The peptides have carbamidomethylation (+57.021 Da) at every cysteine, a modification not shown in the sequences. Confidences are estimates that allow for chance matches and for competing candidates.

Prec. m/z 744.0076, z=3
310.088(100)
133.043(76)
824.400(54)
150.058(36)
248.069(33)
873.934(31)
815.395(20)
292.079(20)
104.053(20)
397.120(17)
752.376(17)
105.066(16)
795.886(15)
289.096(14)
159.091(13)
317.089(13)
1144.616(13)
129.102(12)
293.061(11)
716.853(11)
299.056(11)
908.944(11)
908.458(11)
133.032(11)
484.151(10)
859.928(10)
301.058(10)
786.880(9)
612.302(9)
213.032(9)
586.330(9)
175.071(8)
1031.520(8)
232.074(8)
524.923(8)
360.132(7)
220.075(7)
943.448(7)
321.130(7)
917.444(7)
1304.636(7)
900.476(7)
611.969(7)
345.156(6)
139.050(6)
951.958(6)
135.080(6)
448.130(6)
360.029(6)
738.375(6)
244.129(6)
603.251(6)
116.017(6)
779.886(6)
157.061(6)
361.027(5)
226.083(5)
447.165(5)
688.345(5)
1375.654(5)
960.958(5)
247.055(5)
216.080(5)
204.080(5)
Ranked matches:
1) WGTKIKDAMICAGASGVSSCM | confident, 99%
Formula: C92H152N26O30S4 | Theoretical neutral mass: 2229.0051 Da | Mass error: -1.8 ppm | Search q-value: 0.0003 | Measured neutral mass: 2229.001 Da
Fragment assignments:
m/z 104.053: imm. M
m/z 133.043: imm. C(cam)
m/z 150.058: y1
m/z 157.061: int. SS-H2O
m/z 159.091: imm. W
m/z 175.071: int. SS
m/z 204.080: int. CA-CO
m/z 220.075: int. SC-CO
m/z 232.074: int. CA
m/z 244.129: int. KD
m/z 248.069: int. SC
m/z 289.096: int. CAG
m/z 292.079: y2-H2O
m/z 310.088: y2
m/z 345.156: b3
m/z 360.132: int. CAGA
m/z 397.120: y3
m/z 484.151: y4
m/z 586.330: b5
m/z 688.345: b12^2
m/z 716.853: b13^2
m/z 752.376: b14^2
m/z 786.880: b15-H2O^2
m/z 795.886: b15^2
m/z 815.395: b16-H2O^2
m/z 824.400: b16^2
m/z 873.934: b17^2
m/z 900.476: b8
m/z 908.458: b18-H2O^2
m/z 908.944: b18-NH3^2
m/z 917.444: b18^2
m/z 943.448: y18^2
m/z 951.958: b19-H2O^2
m/z 960.958: b19^2
m/z 1031.520: b9
m/z 1144.616: b10
m/z 1304.636: b11

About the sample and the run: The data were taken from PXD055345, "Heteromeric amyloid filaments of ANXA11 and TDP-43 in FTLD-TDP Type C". The biological material was derived from Homo sapiens. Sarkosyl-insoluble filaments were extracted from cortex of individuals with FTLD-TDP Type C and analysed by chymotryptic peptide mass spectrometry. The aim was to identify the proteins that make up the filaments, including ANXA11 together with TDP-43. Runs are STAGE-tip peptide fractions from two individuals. Sample conditions: material: prefrontal cortex, sarkosyl-insoluble filament extract; clinical group: FTLD-TDP type C; extract: sarkosyl-insoluble, chymotrypsin digest; fraction: 5. The proteins had been digested by chymotrypsin. Mass spectrometer: Q Exactive Plus. Fragmentation method: HCD.